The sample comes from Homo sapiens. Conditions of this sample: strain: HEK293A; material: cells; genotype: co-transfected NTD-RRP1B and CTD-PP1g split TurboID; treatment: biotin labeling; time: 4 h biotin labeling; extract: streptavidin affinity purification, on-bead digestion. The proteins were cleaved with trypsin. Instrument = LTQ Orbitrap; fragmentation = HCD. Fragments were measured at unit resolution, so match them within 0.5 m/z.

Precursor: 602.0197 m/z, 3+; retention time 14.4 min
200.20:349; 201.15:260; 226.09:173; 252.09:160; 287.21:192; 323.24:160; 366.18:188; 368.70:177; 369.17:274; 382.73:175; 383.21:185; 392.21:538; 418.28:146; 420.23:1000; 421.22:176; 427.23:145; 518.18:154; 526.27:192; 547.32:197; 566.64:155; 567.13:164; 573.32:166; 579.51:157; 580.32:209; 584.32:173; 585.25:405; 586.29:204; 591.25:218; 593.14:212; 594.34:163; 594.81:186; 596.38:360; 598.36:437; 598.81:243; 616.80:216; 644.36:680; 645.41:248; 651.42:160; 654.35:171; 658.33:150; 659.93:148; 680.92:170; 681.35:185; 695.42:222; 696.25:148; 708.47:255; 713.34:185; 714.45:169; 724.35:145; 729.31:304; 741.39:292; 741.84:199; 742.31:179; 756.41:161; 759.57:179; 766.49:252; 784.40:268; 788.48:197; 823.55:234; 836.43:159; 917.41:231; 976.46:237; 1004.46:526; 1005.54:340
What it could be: {"EVSKKPASGPGAVVRPPK": "high, 90%"}
Mods: none
Molecular formula: C80H138N24O23
Precursor mass error: +0.3 ppm
Share of listed intensity explained: 15%
Residues the ladder does not order: E1-V2, S3-K4, P6-P10, R15-K18
Peak labels: y5+ at 596.38; y6+ +V at 695.42; y7+ +A at 766.49; y8+ +G at 823.55; y13++ at 616.80; y14++ +K at 680.92; y16++ +SK at 788.48; b14++ at 654.35; y3-H2O+ at 323.24; b4-NH3+ at 427.23; b6-H2O+ at 651.42